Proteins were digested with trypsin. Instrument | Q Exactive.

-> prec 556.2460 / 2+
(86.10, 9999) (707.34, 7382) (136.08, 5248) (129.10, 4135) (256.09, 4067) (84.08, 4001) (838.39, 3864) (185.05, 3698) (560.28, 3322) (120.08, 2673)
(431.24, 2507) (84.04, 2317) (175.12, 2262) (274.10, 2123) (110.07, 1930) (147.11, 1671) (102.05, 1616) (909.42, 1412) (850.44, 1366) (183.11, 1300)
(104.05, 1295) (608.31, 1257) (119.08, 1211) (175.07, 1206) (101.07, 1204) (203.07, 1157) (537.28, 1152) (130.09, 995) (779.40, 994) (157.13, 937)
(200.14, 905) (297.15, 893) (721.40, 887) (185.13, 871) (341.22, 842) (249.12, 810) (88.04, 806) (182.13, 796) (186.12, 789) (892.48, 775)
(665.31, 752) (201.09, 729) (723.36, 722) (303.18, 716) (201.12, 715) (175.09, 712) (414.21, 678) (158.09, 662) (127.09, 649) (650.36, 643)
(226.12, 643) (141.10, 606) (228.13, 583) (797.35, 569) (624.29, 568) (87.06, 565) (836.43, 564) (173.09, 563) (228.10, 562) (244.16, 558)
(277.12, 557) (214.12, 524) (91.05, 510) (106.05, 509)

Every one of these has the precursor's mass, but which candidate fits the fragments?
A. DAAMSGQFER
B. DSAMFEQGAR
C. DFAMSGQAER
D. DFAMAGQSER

(B)

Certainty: 0.99
Identified fragments: 707.34 -> y6; 256.09 -> b3-H2O; 838.39 -> y7; 185.05 -> b2-H2O; 560.28 -> y5; 120.08 -> immonium F; 431.24 -> y4; 84.04 -> immonium E-H2O; 175.12 -> y1; 274.10 -> b3; 102.05 -> immonium E; 909.42 -> y8; 104.05 -> immonium M; 175.07 -> a2; 101.07 -> immonium Q; 203.07 -> b2; 88.04 -> a1; 303.18 -> y3; 414.21 -> y4-NH3; 158.09 -> y1-NH3